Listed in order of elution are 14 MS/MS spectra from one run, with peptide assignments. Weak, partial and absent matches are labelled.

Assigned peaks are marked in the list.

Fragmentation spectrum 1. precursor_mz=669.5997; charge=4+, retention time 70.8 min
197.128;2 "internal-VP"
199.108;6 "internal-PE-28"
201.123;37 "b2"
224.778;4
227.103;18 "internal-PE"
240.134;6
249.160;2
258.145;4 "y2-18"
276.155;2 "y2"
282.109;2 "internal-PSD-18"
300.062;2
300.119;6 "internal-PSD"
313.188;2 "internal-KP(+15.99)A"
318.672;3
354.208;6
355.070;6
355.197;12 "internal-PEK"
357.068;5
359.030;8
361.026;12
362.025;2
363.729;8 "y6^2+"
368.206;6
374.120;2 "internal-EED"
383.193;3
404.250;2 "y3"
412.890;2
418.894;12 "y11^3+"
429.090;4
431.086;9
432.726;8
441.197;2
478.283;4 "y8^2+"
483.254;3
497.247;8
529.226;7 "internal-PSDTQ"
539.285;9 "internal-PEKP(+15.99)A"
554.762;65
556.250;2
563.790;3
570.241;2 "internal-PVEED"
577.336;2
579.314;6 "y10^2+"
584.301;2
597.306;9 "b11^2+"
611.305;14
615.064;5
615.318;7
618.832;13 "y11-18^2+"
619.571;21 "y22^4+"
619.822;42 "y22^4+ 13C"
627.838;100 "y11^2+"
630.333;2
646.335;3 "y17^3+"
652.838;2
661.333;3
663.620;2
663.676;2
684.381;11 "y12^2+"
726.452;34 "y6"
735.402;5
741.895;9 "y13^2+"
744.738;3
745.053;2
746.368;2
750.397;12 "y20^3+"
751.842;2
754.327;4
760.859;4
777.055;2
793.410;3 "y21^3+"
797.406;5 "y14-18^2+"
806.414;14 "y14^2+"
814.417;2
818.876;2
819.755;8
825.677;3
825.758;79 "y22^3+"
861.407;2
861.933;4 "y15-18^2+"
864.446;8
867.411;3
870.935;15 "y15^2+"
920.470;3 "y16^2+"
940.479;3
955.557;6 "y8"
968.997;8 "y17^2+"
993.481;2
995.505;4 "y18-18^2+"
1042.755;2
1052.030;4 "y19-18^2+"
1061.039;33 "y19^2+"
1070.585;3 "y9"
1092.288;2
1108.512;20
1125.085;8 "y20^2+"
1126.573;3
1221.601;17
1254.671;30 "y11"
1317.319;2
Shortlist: {"TVPEKP(+15.99)APVEEDIPSDTQPPKKEK": 0.65, "TVPEKPAP(+15.99)VEEDIPSDTQPPKKEK": 0.05}
Localization is not certain.

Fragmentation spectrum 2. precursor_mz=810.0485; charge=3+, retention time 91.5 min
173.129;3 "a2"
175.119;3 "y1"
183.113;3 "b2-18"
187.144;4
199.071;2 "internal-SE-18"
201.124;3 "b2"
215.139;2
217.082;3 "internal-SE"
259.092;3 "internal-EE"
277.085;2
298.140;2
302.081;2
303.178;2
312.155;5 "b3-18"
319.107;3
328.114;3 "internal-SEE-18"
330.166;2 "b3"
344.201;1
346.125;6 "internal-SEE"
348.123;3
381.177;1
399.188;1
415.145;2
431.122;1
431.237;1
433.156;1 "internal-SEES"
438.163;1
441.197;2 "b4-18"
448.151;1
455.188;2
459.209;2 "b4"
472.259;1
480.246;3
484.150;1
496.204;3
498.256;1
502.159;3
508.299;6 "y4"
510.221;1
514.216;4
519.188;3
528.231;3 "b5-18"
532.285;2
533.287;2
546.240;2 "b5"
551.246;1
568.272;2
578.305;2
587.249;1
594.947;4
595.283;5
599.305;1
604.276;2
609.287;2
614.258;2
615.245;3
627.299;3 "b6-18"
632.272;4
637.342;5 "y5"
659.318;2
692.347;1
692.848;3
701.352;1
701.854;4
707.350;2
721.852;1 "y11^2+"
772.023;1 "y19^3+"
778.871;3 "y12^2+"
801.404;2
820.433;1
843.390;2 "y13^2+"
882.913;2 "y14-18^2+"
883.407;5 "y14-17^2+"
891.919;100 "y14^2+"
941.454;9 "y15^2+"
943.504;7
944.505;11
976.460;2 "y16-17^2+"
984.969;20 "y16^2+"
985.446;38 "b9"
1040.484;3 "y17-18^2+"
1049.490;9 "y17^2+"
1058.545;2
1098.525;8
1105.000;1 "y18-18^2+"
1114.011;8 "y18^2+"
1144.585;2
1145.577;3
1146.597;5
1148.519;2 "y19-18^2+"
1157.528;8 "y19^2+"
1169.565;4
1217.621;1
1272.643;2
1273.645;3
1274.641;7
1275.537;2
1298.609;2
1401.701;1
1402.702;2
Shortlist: {"LSEESVPENSHYFRDEPHVR isolated at M+1": 0.99}

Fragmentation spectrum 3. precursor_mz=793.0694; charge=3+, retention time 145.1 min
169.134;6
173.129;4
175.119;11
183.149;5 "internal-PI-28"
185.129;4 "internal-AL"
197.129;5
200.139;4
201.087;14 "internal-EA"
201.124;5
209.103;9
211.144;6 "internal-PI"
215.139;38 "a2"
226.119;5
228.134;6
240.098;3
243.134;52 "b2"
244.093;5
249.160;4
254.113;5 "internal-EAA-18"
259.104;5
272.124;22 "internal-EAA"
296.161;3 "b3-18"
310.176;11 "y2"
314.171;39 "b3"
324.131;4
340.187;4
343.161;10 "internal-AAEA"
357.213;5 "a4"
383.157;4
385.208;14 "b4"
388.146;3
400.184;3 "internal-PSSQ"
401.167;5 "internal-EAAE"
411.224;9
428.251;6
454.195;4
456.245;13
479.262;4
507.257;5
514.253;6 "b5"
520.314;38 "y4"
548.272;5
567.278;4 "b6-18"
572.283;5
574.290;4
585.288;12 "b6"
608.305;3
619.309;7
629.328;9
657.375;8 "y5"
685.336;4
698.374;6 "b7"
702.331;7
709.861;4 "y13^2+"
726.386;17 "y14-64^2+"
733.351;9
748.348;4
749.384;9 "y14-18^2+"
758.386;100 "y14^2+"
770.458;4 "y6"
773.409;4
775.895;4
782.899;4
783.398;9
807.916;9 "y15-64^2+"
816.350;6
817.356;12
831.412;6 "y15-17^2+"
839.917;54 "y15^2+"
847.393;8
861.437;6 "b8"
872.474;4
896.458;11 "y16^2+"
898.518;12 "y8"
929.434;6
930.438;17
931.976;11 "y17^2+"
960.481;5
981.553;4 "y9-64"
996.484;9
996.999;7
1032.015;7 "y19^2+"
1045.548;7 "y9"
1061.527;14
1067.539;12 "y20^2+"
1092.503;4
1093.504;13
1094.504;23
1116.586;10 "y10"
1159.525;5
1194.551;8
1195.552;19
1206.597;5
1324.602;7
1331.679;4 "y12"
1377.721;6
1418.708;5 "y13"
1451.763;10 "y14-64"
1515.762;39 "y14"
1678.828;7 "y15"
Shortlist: {"LEAAEALYPSSQAM(+15.99)GALHPIYK isolated at M+1": 0.99}

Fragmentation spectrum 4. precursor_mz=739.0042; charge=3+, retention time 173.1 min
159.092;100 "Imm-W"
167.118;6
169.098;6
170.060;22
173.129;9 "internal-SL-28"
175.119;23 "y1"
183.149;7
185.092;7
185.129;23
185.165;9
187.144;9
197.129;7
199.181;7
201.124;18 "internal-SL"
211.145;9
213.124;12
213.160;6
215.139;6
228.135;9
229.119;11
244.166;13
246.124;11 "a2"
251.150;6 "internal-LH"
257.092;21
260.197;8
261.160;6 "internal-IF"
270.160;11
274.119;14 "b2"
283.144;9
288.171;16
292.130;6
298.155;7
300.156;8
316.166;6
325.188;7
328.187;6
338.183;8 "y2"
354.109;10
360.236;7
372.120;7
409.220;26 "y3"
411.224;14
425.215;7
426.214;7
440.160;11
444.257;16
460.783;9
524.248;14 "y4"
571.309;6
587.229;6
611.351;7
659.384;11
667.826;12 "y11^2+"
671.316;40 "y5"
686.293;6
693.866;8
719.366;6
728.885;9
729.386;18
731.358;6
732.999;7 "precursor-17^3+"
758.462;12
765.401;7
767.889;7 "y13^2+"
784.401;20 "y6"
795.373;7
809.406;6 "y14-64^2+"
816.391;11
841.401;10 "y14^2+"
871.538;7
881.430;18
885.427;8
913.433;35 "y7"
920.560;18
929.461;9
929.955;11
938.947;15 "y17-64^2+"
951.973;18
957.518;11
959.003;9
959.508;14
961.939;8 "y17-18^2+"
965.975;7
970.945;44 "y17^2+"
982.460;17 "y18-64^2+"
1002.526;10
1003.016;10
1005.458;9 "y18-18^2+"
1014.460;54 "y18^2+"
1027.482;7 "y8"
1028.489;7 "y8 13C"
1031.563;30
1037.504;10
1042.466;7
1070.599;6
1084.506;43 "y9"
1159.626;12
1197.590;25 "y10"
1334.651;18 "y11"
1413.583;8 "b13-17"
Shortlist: {"WSDGSM(+15.99)SLHLGNEIFDAYR isolated at M+1": 0.99}

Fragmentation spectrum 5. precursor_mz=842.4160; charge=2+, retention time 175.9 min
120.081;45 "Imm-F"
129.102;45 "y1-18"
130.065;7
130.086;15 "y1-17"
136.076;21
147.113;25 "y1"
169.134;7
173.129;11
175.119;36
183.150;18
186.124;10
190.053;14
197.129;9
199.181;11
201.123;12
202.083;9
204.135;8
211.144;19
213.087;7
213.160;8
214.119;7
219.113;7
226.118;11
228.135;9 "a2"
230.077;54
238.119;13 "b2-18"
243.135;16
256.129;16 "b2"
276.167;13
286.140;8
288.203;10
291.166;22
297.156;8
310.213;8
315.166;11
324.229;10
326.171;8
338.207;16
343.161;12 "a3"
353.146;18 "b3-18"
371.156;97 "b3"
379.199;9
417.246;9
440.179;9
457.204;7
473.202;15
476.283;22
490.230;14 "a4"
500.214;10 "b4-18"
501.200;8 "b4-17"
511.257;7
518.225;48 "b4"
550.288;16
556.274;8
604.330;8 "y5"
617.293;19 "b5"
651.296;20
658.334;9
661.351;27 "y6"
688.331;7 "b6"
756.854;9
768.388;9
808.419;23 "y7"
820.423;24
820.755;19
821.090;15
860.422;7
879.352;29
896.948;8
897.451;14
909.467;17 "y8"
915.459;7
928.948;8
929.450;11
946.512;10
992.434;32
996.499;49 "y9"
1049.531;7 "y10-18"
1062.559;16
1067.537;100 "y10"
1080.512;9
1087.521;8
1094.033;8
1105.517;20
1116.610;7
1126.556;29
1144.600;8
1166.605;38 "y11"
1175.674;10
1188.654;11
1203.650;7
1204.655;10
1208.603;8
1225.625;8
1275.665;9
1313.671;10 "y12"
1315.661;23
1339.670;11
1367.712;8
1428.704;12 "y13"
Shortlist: {"(+42.01)-VNDFVASTFGSEQLK": 0.80}

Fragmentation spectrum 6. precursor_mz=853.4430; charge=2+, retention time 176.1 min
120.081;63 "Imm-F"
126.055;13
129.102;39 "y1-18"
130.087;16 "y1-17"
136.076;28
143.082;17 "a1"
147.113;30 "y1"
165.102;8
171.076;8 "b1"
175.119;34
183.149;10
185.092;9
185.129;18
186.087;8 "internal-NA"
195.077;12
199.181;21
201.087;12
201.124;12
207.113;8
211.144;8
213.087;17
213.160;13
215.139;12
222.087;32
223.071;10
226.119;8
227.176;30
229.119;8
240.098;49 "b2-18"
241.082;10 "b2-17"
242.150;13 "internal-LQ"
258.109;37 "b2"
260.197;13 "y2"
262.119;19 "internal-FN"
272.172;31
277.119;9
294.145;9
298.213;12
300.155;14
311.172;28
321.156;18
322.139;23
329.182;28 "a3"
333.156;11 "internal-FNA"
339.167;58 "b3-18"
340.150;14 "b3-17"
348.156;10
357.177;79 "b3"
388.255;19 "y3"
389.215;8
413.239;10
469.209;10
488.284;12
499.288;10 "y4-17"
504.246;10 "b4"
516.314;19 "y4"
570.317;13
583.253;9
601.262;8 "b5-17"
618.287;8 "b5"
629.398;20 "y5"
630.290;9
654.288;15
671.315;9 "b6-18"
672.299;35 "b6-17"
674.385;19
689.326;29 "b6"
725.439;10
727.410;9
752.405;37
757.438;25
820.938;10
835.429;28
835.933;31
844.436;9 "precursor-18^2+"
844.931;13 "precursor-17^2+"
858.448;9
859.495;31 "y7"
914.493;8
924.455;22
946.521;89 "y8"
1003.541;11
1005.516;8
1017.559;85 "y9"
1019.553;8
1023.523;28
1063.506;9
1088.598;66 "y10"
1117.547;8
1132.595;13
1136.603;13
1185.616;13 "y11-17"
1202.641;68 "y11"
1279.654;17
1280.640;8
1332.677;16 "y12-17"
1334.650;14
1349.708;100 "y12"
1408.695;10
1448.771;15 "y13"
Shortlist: {"(+42.01)-QSVFNAASTELQQLK": 0.85}

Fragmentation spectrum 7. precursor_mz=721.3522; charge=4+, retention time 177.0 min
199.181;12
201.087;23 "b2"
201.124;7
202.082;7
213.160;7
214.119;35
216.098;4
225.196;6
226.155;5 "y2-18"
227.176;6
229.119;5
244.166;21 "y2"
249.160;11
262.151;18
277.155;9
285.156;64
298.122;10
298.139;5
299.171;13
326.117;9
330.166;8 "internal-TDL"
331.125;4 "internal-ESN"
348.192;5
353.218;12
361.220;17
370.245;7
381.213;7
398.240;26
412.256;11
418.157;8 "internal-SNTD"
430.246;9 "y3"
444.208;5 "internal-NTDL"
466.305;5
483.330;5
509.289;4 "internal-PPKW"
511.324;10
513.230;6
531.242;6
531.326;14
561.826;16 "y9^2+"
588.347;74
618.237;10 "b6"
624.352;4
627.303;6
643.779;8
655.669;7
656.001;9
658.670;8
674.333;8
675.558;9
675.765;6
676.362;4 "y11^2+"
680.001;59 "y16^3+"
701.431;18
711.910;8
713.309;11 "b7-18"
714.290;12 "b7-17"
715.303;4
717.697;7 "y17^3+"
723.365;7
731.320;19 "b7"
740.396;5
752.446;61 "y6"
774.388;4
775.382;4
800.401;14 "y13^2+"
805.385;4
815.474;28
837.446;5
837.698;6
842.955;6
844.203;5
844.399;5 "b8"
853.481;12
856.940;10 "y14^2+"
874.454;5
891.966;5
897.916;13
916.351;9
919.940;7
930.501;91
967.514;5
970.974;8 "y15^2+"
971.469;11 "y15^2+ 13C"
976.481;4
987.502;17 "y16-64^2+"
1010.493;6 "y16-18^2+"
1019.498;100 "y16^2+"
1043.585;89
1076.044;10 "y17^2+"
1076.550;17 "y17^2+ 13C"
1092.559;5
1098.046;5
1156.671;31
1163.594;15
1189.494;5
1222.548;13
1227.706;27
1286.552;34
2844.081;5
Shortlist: {"AESNTDLLPC(+125.05)LTM(+15.99)NDVRDPPKWPK isolated at M+1": 0.99}

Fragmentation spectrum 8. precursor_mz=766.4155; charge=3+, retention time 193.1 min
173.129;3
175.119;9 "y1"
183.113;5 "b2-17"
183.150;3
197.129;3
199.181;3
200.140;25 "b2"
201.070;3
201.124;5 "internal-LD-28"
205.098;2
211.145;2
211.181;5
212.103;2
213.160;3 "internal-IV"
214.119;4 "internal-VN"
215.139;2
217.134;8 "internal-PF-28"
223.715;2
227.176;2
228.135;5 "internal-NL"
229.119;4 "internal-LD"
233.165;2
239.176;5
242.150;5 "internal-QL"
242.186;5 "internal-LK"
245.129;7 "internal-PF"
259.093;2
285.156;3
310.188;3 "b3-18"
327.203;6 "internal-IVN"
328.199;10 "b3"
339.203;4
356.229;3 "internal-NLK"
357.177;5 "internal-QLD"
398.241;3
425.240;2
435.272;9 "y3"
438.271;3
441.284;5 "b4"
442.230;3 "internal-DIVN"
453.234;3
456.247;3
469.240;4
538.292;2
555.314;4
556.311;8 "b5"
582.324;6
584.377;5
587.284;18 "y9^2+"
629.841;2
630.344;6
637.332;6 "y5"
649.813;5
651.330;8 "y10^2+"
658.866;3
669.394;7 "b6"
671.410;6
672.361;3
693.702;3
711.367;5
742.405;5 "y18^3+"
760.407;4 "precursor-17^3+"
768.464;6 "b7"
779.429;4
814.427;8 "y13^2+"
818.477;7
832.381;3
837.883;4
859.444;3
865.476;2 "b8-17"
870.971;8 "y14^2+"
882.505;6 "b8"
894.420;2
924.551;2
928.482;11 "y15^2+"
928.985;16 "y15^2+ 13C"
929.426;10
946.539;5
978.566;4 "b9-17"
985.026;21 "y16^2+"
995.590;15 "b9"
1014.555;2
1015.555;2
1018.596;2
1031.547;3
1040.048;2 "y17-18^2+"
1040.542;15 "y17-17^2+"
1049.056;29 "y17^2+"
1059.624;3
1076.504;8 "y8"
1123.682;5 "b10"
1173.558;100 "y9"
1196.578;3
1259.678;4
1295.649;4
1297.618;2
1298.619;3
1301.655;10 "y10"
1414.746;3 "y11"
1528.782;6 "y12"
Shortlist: {"AKQLDIVNLKPFYESDLFR isolated at M+1": 0.99}

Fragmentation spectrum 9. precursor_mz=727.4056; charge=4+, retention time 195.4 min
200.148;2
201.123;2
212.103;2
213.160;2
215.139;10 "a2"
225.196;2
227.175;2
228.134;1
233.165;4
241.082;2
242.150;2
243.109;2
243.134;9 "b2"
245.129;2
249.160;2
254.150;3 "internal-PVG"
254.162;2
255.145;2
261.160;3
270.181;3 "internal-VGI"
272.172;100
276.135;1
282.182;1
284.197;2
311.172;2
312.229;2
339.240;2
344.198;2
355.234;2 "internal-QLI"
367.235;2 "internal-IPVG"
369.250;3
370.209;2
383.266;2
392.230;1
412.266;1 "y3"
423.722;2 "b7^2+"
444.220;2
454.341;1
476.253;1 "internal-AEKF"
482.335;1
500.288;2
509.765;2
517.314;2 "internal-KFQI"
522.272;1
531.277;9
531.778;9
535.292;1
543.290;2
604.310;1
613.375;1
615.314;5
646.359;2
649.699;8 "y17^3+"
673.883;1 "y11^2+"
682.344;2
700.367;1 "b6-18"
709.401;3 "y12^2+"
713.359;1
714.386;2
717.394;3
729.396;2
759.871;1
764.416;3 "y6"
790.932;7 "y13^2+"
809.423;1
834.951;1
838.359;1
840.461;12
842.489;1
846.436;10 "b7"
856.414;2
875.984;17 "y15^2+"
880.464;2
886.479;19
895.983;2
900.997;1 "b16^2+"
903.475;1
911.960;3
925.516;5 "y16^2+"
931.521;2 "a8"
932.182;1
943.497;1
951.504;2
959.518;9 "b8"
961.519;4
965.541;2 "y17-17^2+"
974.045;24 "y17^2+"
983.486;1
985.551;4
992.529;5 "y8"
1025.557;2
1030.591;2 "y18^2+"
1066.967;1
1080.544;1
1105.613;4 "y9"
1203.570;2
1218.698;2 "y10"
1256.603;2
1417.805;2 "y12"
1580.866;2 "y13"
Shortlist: {"LEAEKFQIPVGIYAQLIDLNTHHKK isolated at M+1": 0.99}

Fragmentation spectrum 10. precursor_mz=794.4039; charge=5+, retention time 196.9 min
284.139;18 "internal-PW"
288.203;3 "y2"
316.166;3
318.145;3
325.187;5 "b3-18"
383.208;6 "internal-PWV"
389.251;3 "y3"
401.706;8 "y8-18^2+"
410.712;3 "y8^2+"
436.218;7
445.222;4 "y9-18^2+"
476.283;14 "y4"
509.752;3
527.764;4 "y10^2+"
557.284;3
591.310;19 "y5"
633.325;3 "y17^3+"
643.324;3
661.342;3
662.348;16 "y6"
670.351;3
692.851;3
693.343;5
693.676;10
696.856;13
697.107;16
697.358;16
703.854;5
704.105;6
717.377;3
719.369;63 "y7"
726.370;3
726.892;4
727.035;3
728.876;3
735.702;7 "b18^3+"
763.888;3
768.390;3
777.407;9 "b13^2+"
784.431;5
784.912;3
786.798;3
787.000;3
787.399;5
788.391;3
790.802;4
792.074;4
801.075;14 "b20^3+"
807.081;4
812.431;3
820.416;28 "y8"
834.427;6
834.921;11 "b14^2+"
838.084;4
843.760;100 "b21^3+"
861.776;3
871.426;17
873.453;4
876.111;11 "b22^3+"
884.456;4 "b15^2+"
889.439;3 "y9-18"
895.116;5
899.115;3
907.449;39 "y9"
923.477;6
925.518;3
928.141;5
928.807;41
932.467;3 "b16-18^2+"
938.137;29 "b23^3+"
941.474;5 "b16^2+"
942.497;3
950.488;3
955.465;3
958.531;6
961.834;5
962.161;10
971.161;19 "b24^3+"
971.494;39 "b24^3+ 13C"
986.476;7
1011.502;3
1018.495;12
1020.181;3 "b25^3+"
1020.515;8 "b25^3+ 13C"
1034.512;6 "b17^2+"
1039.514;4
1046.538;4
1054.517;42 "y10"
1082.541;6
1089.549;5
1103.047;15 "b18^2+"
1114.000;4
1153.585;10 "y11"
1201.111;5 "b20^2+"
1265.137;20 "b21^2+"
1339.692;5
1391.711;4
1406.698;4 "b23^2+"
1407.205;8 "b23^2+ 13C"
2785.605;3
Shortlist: {"LQTHEKRDEFGVLDVNWHPVQPWVFSTGADSTIR isolated at M+3": 0.99}

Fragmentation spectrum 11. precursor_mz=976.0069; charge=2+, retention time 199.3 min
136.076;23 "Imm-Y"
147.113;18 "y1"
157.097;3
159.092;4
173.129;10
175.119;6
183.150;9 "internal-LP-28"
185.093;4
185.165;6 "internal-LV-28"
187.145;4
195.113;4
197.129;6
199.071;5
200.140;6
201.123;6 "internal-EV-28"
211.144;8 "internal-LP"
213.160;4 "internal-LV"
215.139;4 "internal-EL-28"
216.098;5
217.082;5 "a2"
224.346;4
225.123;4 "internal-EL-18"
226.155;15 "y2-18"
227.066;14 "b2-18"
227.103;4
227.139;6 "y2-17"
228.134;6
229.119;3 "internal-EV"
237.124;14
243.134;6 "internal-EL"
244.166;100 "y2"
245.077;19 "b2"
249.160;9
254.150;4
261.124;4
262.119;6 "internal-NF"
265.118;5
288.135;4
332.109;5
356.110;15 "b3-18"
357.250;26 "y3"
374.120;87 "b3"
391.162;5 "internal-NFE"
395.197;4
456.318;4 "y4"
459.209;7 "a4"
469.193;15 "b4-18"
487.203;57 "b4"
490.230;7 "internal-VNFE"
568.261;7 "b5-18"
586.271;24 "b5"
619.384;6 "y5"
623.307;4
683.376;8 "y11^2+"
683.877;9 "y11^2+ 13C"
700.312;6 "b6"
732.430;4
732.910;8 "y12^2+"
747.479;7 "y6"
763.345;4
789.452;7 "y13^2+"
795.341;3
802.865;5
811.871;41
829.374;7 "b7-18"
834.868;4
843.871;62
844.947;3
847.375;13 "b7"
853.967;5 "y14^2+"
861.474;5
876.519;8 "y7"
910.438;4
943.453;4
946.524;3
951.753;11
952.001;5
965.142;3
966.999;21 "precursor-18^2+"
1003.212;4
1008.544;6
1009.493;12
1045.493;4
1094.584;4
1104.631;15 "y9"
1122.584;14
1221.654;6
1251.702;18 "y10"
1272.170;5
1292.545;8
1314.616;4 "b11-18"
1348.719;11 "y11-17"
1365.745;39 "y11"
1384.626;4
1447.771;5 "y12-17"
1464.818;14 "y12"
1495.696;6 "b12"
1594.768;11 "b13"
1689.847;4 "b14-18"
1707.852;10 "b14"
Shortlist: {"(+42.01)-SDELVNFEVEKYVLPK": 0.80}

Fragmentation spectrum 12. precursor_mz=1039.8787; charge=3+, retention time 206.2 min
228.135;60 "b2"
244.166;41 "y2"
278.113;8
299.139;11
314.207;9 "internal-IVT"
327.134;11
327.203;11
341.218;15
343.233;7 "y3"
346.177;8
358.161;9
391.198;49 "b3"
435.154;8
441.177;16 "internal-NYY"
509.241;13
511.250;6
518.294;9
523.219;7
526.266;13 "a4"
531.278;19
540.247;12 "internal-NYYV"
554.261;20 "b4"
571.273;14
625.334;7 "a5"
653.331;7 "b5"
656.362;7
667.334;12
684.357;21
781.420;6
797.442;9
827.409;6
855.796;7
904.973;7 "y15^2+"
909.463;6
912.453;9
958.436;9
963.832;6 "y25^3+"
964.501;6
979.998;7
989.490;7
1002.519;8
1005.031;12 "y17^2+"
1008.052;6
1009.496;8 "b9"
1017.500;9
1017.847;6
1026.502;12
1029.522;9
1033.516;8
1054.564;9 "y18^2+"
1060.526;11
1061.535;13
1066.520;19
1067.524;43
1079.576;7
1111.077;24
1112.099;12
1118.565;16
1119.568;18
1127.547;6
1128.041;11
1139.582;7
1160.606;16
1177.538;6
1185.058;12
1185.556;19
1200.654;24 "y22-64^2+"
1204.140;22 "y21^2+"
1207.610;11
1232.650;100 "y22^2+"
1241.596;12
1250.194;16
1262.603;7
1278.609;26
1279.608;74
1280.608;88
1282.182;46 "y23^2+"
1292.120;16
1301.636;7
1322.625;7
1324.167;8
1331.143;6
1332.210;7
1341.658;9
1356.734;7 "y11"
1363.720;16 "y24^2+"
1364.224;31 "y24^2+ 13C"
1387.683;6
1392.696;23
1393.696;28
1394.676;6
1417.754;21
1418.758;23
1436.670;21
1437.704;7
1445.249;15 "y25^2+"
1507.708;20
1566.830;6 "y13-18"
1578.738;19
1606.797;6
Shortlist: {"INYYVGGEIVTVSHLDRTM(+15.99)YLLGYVPK isolated at M+1": 0.90}

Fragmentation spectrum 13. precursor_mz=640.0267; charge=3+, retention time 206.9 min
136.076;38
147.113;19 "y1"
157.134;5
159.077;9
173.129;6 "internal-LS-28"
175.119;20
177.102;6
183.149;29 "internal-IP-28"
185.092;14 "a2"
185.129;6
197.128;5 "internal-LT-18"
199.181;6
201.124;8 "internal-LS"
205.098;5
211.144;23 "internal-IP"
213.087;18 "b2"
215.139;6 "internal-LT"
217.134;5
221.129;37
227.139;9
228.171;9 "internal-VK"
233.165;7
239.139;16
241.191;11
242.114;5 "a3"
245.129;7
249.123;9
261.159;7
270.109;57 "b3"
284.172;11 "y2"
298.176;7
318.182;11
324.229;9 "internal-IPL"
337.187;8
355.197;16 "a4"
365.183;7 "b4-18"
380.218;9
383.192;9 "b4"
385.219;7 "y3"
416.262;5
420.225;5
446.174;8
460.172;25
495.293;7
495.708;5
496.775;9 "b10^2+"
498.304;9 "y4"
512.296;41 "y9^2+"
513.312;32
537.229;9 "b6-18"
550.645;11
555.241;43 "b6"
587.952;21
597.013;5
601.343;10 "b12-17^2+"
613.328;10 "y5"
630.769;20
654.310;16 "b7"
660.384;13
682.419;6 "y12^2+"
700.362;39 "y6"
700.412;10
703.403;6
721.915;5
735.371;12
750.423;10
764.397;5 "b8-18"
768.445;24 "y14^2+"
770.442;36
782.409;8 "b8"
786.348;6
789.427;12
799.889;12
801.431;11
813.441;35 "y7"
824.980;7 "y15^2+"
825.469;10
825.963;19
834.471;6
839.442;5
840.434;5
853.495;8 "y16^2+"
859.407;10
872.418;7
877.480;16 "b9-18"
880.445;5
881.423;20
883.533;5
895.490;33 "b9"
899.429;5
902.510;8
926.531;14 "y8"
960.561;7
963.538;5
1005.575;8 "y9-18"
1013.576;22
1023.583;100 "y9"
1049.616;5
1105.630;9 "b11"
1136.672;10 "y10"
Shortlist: {"(+26.02)-EGGLGDVKIPLLSDLTHK": 0.90}

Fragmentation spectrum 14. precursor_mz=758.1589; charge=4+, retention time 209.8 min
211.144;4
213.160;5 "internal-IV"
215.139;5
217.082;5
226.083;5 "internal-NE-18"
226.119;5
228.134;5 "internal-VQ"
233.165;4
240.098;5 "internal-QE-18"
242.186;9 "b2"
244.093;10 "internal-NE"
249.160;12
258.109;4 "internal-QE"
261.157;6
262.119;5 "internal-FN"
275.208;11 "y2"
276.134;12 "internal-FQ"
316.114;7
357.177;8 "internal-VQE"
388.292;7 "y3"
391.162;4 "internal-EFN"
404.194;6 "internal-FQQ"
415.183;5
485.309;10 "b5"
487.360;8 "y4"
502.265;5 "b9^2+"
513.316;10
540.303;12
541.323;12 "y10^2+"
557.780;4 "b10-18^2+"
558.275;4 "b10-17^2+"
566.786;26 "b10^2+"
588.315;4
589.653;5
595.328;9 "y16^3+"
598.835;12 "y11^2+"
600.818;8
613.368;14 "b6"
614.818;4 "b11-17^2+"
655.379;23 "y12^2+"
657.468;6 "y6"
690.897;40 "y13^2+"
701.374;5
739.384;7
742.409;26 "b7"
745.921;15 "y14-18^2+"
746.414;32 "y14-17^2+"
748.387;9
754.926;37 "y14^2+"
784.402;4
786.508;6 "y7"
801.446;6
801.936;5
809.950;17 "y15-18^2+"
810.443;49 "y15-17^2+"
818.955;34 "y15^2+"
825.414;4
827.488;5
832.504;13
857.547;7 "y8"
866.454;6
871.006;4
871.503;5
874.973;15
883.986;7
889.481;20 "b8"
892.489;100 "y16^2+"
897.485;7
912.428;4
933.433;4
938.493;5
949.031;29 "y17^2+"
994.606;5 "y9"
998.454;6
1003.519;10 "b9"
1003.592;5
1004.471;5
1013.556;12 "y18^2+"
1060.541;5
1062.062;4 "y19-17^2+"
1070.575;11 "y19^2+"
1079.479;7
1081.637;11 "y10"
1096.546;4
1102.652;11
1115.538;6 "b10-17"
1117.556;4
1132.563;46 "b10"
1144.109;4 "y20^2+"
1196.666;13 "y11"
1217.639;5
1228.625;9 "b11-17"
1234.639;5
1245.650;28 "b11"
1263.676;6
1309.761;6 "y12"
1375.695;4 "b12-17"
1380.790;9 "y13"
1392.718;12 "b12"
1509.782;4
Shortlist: {"KIGSVQEFNELFQQALDSHAEGIVLKK isolated at M+1": 0.99}

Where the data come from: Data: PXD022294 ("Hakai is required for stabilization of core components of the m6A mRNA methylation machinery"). The sample under study is from Drosophila melanogaster. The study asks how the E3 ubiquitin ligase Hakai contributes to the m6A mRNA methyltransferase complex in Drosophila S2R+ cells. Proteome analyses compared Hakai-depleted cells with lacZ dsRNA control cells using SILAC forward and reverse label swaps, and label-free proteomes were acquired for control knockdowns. S2R+ cells depleted by dsRNA over 6 days, MG132 for 6 h before RIPA lysis; SILAC heavy/light lysates mixed 1:1, in-gel trypsin digestion, C18 StageTips; LC-MS/MS on Q Exactive Plus, MaxQuant quantification. The digesting enzyme was trypsin. Fragment spectra were generated by HCD and measured on Q Exactive Plus.